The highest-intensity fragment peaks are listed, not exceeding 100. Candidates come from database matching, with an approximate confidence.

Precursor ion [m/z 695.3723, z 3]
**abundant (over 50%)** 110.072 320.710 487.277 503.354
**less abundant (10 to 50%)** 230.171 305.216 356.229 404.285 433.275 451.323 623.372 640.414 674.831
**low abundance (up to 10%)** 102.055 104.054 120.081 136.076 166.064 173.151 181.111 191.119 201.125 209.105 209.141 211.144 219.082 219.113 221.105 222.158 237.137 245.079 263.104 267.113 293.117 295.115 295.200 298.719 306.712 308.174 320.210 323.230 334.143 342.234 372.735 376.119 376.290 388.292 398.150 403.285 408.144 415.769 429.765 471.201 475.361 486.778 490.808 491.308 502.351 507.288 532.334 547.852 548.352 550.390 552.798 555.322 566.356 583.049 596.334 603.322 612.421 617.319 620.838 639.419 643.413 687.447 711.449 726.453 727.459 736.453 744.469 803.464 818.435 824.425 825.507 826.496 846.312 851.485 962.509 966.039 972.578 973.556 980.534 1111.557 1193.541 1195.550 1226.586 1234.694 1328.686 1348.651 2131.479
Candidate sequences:
- (+304.21)-VVHAFDMEDLGDK(+304.21): almost certain
Mods: a TMTpro tag on the N-terminus and a TMTpro tag on K13; Formula: C80[13C]14H148N18[15N]4O28S; Monoisotopic mass: 2083.0905 Da; Mass error: +2.2 ppm; Intensity explained: 78%; Cleavages seen: 12 of 12; Protein: CDGSH iron-sulfur domain-containing protein 1 (Cisd1, Q91WS0); Neutral mass: 2083.095 Da; Residues the ladder does not order: none
Explained peaks:
| m/z | ion |
|---|---|
| 102.055 | Imm-E |
| 104.054 | Imm-M |
| 110.072 | Imm-H |
| 120.081 | Imm-F |
| 181.111 | HA-CO internal |
| 191.119 | AF-CO internal |
| 209.105 | HA internal |
| 209.141 | VH-CO internal |
| 219.113 | AF internal |
| 237.137 | VH internal |
| 245.079 | ED internal |
| 263.104 | FD internal |
| 305.216 | intact tag |
| 308.174 | VHA internal |
| 320.710 | b3 2+ |
| 334.143 | AFD internal |
| 356.229 | b4 2+ |
| 376.119 | DME internal |
| 376.290 | a1 |
| 404.285 | b1 |
| 429.765 | b5 2+ |
| 451.323 | y1 |
| 471.201 | HAFD internal |
| 475.361 | a2 |
| 487.277 | b6 2+ |
| 503.354 | b2 |
| 552.798 | b7 2+ |
| 566.356 | y2 |
| 612.421 | a3 |
| 617.319 | b8 2+ |
| 623.372 | y3 |
| 640.414 | b3 |
| 674.831 | b9 2+ |
| 711.449 | b4 |
| 736.453 | y4 |
| 851.485 | y5 |
| 962.509 | y6-H2O |
| 973.556 | b6 |
| 980.534 | y6 |
| 1226.586 | y8 |
| 1348.651 | b9 |

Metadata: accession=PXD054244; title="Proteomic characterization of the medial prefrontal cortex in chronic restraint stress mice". Source organism: Mus musculus. Sample conditions: material: medial prefrontal cortex. For digestion, trypsin was used. MS instrument: Orbitrap Fusion Lumos.